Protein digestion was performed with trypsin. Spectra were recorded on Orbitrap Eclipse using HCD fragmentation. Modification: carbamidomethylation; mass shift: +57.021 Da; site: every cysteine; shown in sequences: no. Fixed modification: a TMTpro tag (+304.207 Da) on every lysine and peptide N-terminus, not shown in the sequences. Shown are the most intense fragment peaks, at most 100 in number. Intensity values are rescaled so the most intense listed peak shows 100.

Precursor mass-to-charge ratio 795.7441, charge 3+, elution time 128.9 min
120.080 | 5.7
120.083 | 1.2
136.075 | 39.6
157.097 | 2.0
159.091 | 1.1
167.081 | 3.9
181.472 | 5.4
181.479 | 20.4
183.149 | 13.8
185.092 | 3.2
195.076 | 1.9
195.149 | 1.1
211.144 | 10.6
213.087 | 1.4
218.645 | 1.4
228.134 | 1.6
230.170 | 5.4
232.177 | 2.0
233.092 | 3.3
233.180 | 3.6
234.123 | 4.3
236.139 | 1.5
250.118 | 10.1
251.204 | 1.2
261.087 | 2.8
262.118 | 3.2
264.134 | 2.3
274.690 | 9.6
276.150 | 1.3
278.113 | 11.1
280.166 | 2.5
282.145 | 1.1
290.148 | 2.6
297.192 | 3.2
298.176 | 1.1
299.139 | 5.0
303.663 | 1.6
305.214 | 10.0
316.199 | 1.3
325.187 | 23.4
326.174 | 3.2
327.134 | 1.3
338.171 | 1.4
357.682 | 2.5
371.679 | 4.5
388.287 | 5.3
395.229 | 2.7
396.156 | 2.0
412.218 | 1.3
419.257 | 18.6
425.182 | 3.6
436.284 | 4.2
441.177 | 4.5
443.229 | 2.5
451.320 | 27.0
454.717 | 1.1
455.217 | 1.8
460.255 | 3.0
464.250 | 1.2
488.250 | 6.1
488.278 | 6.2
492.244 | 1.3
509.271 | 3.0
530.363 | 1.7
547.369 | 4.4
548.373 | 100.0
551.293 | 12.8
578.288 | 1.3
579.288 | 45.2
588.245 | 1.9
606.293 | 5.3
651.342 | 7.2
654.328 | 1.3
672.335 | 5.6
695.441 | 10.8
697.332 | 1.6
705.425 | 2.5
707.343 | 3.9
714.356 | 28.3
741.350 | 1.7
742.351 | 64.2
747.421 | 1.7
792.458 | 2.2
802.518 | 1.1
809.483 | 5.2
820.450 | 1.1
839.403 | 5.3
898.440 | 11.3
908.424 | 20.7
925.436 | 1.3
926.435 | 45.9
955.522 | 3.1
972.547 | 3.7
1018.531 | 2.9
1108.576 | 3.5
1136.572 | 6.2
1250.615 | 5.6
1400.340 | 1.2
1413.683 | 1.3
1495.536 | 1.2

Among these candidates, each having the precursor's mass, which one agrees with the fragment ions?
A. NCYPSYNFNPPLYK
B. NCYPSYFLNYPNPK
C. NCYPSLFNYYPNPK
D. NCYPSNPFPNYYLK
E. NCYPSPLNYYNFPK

E, which is NCYPSPLNYYNFPK. Matched b and y ions per candidate: 6 for A, 8 for B, 8 for C, 6 for D and 14 for E.

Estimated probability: 0.99
Matched peaks: [(451.320, "y(1)"), (548.373, "y(2)"), (274.690, "y(2) 2+"), (695.441, "y(3)"), (809.483, "y(4)"), (972.547, "y(5)"), (419.257, "b(1)"), (579.288, "b(2)"), (742.351, "b(3)"), (839.403, "b(4)"), (926.435, "b(5)"), (1136.572, "b(7)"), (1250.615, "b(8)"), (1413.683, "b(9)"), (530.363, "y(2)-H2O"), (792.458, "y(4)-NH3"), (955.522, "y(5)-NH3"), (908.424, "b(5)-H2O"), (551.293, "a(2)"), (714.356, "a(3)"), (898.440, "a(5)"), (1108.576, "a(7)"), (157.097, "internal-PS-CO"), (167.081, "internal-PS-H2O"), (183.149, "internal-PL-CO"), (185.092, "internal-PS"), (211.144, "internal-PL"), (228.134, "internal-LN"), (234.123, "internal-NF-CO"), (250.118, "internal-NY-CO"), (262.118, "internal-NF"), (264.134, "internal-PSP-H2O"), (278.113, "internal-NY"), (280.166, "internal-SPL-H2O"), (282.145, "internal-PSP"), (298.176, "internal-SPL"), (299.139, "internal-YY-CO"), (325.187, "internal-PLN"), (327.134, "internal-YY"), (395.229, "internal-PSPL"), (412.218, "internal-SPLN"), (425.182, "internal-YNF"), (441.177, "internal-NYY"), (488.250, "internal-PLNY"), (509.271, "internal-PSPLN"), (588.245, "internal-YYNF"), (672.335, "internal-PSPLNY"), (120.080, "imm. F"), (136.075, "imm. Y"), (305.214, "tag ion")]